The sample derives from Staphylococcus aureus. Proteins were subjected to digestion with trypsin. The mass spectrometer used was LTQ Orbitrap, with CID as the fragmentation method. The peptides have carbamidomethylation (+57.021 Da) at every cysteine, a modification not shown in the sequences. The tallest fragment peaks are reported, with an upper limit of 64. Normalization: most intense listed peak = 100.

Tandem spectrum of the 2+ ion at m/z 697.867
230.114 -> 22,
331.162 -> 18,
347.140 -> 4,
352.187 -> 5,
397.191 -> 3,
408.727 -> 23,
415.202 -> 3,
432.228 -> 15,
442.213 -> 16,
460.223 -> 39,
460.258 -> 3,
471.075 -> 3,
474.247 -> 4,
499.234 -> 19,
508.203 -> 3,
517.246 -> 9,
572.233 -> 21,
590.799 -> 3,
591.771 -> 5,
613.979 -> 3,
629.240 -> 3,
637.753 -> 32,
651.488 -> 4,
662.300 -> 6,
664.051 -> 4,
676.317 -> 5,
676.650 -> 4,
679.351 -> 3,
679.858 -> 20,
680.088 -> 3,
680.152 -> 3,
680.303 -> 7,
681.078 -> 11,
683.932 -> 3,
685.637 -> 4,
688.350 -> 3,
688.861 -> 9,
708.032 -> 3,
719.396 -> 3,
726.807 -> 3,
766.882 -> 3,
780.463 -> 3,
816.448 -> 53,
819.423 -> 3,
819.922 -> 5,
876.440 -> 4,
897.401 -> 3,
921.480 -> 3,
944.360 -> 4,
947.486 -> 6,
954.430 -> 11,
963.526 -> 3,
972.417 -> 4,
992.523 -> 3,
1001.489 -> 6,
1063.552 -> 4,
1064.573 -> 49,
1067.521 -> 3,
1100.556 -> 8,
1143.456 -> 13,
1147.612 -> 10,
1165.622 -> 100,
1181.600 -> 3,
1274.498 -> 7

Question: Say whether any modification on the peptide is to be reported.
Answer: No reportable modification.

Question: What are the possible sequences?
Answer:
1. TILLGDAAHATTPN 0.99

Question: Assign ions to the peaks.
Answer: 230.11 is y2 +PN | 331.16 is y3 +T | 897.40 is y9 | 954.43 is y10 +G | 1067.52 is y11 +L | 590.80 is y12^2 +L | 963.53 is b10 | 1064.57 is b11 +T | 1165.62 is b12 +T | 1147.61 is b12-H2O | 688.86 is parent-H2O^2

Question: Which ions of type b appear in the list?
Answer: b10, b11 and b12.

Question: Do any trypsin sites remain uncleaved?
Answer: No site was missed.

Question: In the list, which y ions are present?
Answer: y2, y3, y9, y10, y11 and y12.

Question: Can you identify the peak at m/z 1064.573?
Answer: m/z 1064.573 is b11: the first 11 residues (TILLGDAAHAT), charge 1+.